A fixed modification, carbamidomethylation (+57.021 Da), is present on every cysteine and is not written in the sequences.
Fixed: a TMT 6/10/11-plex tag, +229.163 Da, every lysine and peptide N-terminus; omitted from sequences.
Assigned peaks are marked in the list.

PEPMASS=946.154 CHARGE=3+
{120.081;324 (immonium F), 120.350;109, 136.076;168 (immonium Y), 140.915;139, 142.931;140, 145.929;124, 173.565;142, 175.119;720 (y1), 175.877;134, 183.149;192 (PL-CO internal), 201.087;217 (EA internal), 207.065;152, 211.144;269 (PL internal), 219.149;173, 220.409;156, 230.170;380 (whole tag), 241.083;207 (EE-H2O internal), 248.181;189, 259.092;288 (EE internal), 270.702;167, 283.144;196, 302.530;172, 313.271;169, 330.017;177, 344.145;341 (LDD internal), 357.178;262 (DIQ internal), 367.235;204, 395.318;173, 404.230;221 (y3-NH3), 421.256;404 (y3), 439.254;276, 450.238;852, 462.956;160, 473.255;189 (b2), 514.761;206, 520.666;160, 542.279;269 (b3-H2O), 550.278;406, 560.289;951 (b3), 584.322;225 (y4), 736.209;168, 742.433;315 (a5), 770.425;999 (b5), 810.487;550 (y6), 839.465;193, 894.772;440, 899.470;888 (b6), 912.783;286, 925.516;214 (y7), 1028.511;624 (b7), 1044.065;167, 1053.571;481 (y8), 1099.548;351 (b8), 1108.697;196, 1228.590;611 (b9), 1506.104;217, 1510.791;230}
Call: ENSPLEEAEVLDDIQDLIYFVR (prob. 99%)
Modified residues: only the fixed ones | Formula: C124[13C]4H199N28[15N]O43 | Calculated mass: 2835.4381 Da | Explained intensity: 62% | Bond coverage: 13 of 21 | Species: Rattus norvegicus | Measured neutral mass: 2835.440 Da | Order taken from the database: E1-N2, P4-L5, V10-I14, F20-V21

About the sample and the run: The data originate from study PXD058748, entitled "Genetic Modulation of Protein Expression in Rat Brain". The sample analysed here came from Rattus norvegicus. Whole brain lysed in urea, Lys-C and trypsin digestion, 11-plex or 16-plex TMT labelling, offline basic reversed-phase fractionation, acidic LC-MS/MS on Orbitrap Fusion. Sample conditions: material: whole brain. The protein sample was treated with trypsin for digestion. The fragmentation method was HCD, and the measurements were made on Orbitrap Fusion.